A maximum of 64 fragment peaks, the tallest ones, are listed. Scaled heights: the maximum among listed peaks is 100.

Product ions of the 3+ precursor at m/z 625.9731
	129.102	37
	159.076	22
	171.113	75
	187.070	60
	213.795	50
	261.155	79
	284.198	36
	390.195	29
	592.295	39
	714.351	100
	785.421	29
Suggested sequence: QRVDASGVGEADVTTEGGK
Certainty: weak
Lower-ranked matches: none
Labelled peaks: y3 261.155, y4 390.195, y6 592.295, b7 714.351, y1-H2O 129.102, AS internal 159.076, DA internal 187.070

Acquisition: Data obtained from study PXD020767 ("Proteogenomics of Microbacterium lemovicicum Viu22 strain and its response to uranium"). The sample is from Microbacterium sp. LEw-1055. Sample details: strain: Viu22. Proteolysis: trypsin. Instrument | Q Exactive HF.